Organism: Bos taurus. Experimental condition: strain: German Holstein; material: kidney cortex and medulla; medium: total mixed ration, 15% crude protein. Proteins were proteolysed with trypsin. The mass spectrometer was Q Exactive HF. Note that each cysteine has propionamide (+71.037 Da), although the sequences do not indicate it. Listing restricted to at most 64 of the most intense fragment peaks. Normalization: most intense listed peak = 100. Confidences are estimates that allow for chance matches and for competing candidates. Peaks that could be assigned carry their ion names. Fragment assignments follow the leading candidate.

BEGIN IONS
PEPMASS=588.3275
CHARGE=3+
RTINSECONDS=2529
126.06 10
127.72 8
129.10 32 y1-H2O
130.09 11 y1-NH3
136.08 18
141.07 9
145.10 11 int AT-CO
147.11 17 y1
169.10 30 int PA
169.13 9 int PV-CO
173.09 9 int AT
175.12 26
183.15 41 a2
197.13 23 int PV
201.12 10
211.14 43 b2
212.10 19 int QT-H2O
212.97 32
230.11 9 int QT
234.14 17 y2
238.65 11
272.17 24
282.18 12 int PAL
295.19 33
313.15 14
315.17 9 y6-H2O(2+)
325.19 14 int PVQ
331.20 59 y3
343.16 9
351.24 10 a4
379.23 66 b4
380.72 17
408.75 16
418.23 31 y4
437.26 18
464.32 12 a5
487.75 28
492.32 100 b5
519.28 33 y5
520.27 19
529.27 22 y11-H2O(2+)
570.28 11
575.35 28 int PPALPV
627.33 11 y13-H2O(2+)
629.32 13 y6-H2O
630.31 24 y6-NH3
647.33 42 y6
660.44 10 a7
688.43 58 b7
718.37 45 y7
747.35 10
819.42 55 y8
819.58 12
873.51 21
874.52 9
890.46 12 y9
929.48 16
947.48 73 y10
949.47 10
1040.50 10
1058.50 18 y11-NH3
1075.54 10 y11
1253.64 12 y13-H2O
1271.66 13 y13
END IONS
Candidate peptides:
1) IPPALPVQGATAQTSPSK, 99%
Modified residues: none; Calculated mass: 1761.9625 Da; Precursor error: -1.0 ppm; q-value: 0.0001; Neutral mass: 1761.961 Da